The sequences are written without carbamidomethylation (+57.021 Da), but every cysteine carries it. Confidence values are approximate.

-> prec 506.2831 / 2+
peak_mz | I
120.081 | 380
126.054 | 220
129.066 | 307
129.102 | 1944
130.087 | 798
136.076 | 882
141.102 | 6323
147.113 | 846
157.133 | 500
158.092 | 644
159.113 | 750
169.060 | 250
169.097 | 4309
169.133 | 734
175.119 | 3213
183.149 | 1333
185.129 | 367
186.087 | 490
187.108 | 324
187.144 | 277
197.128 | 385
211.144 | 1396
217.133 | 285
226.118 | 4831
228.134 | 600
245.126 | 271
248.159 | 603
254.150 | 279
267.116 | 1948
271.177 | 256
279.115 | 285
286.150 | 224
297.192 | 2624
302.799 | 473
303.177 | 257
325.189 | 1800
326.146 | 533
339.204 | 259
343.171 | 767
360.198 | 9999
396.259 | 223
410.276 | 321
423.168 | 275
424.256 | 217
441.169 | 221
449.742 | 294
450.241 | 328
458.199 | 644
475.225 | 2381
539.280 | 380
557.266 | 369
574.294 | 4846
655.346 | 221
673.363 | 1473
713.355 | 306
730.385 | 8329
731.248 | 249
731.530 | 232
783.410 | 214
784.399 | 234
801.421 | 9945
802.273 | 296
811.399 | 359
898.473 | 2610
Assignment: IPAGVVDGQR
Match probability: 99%
Calculated monoisotopic mass: 1010.5509 Da
Share of listed intensity explained: 79%
Protein's organism: Proteus mirabilis
Neutral mass: 1010.552 Da
Residues the ladder does not order: none
Marked peaks:
360.198  y3+
801.421  y8+
730.385  y7+
141.102  PA-CO internal
574.294  y5+
226.118  PAG internal
169.097  PA internal
175.119  y1+
898.473  y9+
475.225  y4+
325.189  PAGV internal
673.363  y6+
211.144  b2+
183.149  a2+
343.171  y3-NH3+
158.092  y1-NH3+
458.199  y4-NH3+
228.134  AGV internal
186.087  GQ internal
539.280  PAGVVD internal
557.266  y5-NH3+
450.241  y9++ iso1
129.066  AG internal
713.355  y7-NH3+
449.742  y9++
339.204  b4+
303.177  y2+
784.399  y8-NH3+
286.150  y2-NH3+
655.346  y6-H2O+
424.256  PAGVV internal
783.410  y8-H2O+

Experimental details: Species listed for the study: Candida albicans and Proteus mirabilis HI4320. Sample details: strain: HI4320; medium: KBM cell culture medium; treatment: none (unconditioned medium); time: 5 h. The proteins underwent trypsin digestion. The mass spectrometer used for acquisition was Q Exactive HF.